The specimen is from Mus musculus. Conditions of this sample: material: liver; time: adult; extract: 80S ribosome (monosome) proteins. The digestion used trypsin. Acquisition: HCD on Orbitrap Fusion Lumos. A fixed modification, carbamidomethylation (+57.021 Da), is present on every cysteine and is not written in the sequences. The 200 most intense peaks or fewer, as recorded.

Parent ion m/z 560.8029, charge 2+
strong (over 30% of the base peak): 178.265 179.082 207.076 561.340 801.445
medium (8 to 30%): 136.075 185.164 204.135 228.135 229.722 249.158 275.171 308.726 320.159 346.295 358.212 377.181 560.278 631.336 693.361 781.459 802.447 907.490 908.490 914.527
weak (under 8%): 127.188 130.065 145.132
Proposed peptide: [+43.0058]-YLGIENLAGK [90%]
Modified residues: carbamylation on the N-terminus
Chemical formula: C50H81N13O16
Intensity explained: 53%
Bonds covered: 6 of 9
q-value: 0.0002
From protein: Urocanate hydratase (Uroc1, Q8VC12)
Neutral mass: 1119.591 Da
Residues whose order the peaks leave open: E5-L7, G9-K10
Peak labels: 136.075 -> immonium Y, 179.082 -> a1, 204.135 -> y2, 207.076 -> b1, 228.135 -> internal NL, 275.171 -> y3, 320.159 -> b2, 377.181 -> b3, 631.336 -> y6, 801.445 -> y8, 802.447 -> y8 13C, 914.527 -> y9